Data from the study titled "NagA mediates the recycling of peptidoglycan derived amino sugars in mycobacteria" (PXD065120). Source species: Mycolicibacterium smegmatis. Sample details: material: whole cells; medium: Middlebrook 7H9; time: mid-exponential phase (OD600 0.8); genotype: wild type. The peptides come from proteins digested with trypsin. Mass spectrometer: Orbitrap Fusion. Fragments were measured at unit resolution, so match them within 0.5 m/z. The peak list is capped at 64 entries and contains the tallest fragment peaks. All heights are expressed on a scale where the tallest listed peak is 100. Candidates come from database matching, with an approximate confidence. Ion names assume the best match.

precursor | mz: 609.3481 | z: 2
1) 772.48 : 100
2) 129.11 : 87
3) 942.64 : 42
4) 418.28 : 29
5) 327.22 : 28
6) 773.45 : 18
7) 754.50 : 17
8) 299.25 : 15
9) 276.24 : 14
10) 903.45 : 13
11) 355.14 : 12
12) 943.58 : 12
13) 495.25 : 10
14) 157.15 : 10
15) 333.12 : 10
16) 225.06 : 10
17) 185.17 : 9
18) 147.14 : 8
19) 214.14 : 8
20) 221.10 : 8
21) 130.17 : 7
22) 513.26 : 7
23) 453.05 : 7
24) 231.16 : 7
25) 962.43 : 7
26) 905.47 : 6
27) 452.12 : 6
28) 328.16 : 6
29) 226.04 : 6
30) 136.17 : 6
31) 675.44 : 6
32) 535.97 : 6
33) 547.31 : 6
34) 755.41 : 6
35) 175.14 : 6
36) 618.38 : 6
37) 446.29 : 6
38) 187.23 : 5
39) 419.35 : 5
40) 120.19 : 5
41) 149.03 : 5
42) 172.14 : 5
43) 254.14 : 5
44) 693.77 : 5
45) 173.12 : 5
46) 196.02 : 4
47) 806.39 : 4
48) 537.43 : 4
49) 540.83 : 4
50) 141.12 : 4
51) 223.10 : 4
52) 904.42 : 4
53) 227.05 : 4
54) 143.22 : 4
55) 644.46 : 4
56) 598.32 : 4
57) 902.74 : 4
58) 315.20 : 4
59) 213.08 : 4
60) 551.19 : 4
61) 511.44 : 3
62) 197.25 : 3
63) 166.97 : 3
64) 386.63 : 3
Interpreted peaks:
| m/z | ion |
|---|---|
| 147.14 | y1 +K |
| 418.28 | y4 +GTL |
| 547.31 | y5 +E |
| 618.38 | y6 +A |
| 675.44 | y7 +G |
| 772.48 | y8 +P |
| 942.64 | y10 +GL |
| 276.24 | b2 +FK |
| 333.12 | b3 +G |
| 446.29 | b4 +L |
| 129.11 | y1-H2O |
| 754.50 | y8-H2O |
| 315.20 | b3-H2O |
| 419.35 | y4 iso1 |
| 773.45 | y8 iso1 |
| 943.58 | y10 iso1 |
Shortlist: {"FKGLPGAEGTLK": "99%"}
Mods: none | Chemical formula: C56H92N14O16 | Calculated mass: 1216.6816 Da | Mass error: +0.1 ppm | Bond coverage: 8 of 11 | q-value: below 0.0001 | Protein match: Small ribosomal subunit protein bS16 (rpsP, A0QV37) | Precursor neutral mass: 1216.682 Da | Residues whose order the peaks leave open: F1-K2, G9-L11